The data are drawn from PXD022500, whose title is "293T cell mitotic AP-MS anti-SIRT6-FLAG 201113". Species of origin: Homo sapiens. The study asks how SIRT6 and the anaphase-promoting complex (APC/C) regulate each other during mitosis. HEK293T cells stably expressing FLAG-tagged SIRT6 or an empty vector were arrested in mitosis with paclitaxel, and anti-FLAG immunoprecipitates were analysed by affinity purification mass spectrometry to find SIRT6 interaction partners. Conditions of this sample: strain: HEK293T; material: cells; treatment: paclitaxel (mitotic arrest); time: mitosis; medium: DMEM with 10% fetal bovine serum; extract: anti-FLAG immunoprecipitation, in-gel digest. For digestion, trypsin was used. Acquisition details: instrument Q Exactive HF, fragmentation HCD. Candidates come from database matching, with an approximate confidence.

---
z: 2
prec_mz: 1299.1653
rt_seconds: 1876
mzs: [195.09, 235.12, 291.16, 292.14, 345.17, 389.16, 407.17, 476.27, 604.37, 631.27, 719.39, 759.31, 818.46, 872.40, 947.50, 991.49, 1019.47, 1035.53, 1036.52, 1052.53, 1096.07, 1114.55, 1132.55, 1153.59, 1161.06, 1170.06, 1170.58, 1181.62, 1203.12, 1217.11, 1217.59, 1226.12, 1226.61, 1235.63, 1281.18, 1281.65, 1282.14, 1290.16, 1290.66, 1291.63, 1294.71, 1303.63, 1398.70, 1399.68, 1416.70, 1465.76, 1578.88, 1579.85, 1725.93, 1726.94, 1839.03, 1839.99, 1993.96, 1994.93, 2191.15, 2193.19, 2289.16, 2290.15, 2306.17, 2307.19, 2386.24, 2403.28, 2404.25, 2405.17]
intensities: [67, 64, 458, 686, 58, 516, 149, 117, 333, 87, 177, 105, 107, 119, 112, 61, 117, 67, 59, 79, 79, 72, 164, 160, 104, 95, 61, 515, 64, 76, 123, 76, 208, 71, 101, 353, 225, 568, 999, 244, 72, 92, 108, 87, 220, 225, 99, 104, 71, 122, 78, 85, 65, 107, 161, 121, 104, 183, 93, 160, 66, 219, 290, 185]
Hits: {"H(cam)PDSHQLFIGNLPHEVDKSELK": 0.80, "(cam)-HPDSHQLFIGNLPHEVDKSELK": 0.10}
These differ only in where the modification sits.
Source protein: Ras GTPase-activating protein-binding protein 1 (G3BP1, Q13283); Location: 336-357
Peaks accounted for, assuming the first: prec-NH3++ = 1290.66, b2 = 292.14, prec-H2O++ = 1290.16, b3-H2O = 389.16, y10 = 1181.62, y5 = 604.37, y13 = 1465.76, b12 = 1416.70, y21 = 2403.28, b21++ iso1 = 1226.61, y20-NH3 iso1 = 2290.15, y6 = 719.39, b9 = 1132.55, y19 = 2191.15, y20++ = 1153.59, y20 iso1 = 2307.19, b3 = 407.17, b21-NH3++ = 1217.59, y15 iso1 = 1726.94, b7 = 872.40, y4 = 476.27, b8 = 1019.47, y8 = 947.50, b12-H2O = 1398.70, y7 = 818.46, b6 = 759.31, b20-NH3++ = 1161.06, y20-NH3 = 2289.16, y20 = 2306.17, b11 = 1303.63, b5 = 631.27, b12-NH3 = 1399.68, y19++ = 1096.07, b18-H2O++ = 1052.53, y16 = 1839.03, b21++ = 1226.12, b21-H2O++ = 1217.11, y11 = 1294.71, b9-H2O = 1114.55, y15 = 1725.93, y21-NH3 = 2386.24, b17 = 1993.96, internal PH = 235.12